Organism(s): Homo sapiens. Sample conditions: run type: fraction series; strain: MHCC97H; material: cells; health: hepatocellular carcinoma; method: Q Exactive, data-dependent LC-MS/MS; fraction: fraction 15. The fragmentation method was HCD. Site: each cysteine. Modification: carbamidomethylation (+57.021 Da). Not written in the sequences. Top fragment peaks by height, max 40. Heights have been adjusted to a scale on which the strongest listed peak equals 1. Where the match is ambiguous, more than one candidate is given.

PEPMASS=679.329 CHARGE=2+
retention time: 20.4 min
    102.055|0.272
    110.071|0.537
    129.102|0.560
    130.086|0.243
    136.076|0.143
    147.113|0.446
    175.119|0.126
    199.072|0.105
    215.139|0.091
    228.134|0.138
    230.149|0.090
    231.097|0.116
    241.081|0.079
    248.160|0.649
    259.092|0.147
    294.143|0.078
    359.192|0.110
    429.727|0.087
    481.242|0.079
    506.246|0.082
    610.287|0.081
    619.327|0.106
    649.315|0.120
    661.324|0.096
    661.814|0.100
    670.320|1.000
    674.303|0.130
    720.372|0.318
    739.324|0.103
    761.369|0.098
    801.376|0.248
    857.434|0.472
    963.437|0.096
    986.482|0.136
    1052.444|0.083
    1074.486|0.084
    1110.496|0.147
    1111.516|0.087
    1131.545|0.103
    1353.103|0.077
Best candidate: (ac)-ESLEHTLEETK
Confidence: secure, 99%
Mods: acetylation on the N-terminus; Calculated mass: 1356.6409 Da; Share of listed intensity explained: 75%; Bonds covered: 8 of 10; Residues the ladder does not order: E1-S2
Assignments:
mz,ion
147.113,y1
248.160,y2
506.246,y4
619.327,y5
720.372,y6
857.434,y7
986.482,y8
259.092,b2
739.324,b6
1110.496,b9
129.102,y1-H2O
130.086,y1-NH3
230.149,y2-H2O
359.192,y3-H2O
241.081,b2-H2O
963.437,b8-H2O
231.097,a2
670.320,precursor-H2O²⁺
215.139,TL internal
481.242,LEHT internal
102.055,immonium E
110.071,immonium H